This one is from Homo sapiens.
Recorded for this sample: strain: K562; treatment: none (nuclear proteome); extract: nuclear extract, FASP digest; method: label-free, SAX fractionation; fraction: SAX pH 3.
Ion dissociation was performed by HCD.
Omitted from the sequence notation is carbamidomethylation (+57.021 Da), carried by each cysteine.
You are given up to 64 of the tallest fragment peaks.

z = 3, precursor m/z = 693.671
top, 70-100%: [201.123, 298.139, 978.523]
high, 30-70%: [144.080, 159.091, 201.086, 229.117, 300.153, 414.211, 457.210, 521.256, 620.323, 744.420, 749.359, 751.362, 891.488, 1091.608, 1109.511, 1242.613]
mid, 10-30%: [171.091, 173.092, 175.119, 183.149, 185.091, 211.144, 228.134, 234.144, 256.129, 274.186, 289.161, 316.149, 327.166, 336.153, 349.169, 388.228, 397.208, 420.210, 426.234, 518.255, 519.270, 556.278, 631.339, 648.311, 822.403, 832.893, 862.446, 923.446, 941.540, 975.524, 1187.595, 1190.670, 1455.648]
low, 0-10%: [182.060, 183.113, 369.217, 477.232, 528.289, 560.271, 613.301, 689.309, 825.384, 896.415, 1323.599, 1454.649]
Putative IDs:
1. DLSVPLMDVGETAMVTADSK (confidence 99%)
Elemental formula: C87H147N21O33S2; Taxon: Homo sapiens; Measured neutral mass: 2077.991 Da; Residues whose order the peaks leave open: D1-L2, P5-L6, D8-V9, G10-E11, S19-K20
Interpreted peaks: [(201.123, "a2"), (229.117, "b2"), (234.144, "y2"), (298.139, "b3-H2O"), (316.149, "b3"), (349.169, "y3"), (397.208, "b4-H2O"), (420.210, "y4"), (457.210, "internal PLMD"), (521.256, "y5"), (556.278, "internal PLMDV"), (613.301, "internal PLMDVG"), (620.323, "y6"), (751.362, "y7"), (822.403, "y8"), (832.893, "y16 2+"), (923.446, "y9"), (1109.511, "y11"), (1323.599, "y13"), (1454.649, "y14"), (1455.648, "y14 13C")]